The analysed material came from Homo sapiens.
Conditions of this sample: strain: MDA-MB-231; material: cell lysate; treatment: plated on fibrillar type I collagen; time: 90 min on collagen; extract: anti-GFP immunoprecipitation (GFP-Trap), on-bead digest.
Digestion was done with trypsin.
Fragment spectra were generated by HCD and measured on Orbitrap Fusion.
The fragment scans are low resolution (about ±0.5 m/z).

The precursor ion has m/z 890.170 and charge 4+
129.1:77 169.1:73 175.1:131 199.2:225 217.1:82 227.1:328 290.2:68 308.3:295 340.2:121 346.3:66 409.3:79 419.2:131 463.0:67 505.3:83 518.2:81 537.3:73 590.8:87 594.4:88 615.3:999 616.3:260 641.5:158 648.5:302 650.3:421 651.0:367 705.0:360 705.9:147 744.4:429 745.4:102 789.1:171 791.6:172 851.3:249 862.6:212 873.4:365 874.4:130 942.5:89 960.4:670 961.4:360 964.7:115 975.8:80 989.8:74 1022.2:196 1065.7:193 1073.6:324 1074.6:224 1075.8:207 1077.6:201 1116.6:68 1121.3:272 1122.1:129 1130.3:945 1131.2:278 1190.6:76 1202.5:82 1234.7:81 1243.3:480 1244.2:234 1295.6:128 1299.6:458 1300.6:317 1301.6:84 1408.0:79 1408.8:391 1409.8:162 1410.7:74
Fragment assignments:
175.1,y1 +R
290.2,y2 +D
419.2,y3 +E
518.2,y4 +V
615.3,y5 +P
308.3,y5++
744.4,y6 +E
873.4,y7 +E
960.4,y8 +S
1073.6,y9 +L
537.3,y9++
1202.5,y10 +E
1299.6,y11 +P
650.3,y11++
791.6,b6
590.8,b9++ +PEY
1295.6,b10 +D
648.5,b10++
1408.8,b11 +I
705.0,b11++
789.1,b13++ +PA
862.6,b14++ +F
594.4,b15+++ +G
964.7,b16++ +F
1022.2,b17++ +D
1065.7,b18++ +S
1130.3,b19++ +E
1243.3,b21++ +PE
1408.0,b24++ +LSE
942.5,y8-H2O
1121.3,b19-H2O++
616.3,y5 isotope
745.4,y6 isotope
874.4,y7 isotope
961.4,y8 isotope
1074.6,y9 isotope
1300.6,y11 isotope
1409.8,b11 isotope
Proposed sequence: KLKYEEPEYDIPAFGFDSEPELSEEPVEDR (0.99)
Modifications: none; Elemental formula: C160H233N35O57; Calculated monoisotopic mass: 3556.6410 Da; Bond coverage: 21 of 29; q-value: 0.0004; Protein: SH3 and PX domain-containing protein 2A (SH3PXD2A, Q5TCZ1); Species: Homo sapiens; Observed mass: 3556.651 Da; Stretches of unproven order: K1-E6, P7-Y9, P12-A13